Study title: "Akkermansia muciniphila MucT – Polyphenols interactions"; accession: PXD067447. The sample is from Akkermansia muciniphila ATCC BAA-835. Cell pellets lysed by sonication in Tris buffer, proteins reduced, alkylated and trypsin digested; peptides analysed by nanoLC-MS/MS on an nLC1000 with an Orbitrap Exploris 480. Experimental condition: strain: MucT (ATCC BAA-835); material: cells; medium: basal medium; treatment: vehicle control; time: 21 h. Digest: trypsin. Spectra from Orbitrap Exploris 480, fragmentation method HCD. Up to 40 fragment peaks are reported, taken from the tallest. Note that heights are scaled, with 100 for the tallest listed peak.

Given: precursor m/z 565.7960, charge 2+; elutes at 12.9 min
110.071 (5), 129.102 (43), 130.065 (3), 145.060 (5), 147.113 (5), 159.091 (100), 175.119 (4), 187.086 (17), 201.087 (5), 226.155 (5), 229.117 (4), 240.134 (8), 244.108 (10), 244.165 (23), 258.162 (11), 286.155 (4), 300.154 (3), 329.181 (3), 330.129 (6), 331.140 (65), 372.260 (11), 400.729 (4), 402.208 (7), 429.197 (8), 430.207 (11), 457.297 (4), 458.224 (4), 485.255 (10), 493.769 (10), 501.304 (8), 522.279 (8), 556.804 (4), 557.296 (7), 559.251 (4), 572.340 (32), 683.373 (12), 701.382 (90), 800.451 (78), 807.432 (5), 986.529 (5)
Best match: SGWVEAEKPK
ID confidence: very strong
PTMs: none
Formula: C51H79N13O16
Theoretical neutral mass: 1129.5768 Da
Precursor mass error: +0.6 ppm
Bonds covered: 9 of 9
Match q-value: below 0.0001
Measured neutral mass: 1129.577 Da
Residues whose order the peaks leave open: none
Ion assignments: 147.113 is y1, 244.165 is y2, 372.260 is y3, 501.304 is y4, 572.340 is y5, 701.382 is y6, 800.451 is y7, 400.729 is y7 2+, 986.529 is y8, 493.769 is y8 2+, 522.279 is y9 2+, 145.060 is b2, 331.140 is b3, 430.207 is b4, 559.251 is b5, 129.102 is y1-H2O, 226.155 is y2-H2O, 683.373 is y6-H2O, 485.255 is y8-NH3 2+, 201.087 is int. EA, 229.117 is int. VE, 244.108 is int. GW, 258.162 is int. WV-CO, 286.155 is int. WV, 300.154 is int. VEA, 329.181 is int. AEK, 330.129 is int. EAE, 429.197 is int. VEAE, 458.224 is int. EAEK, 159.091 is Imm-W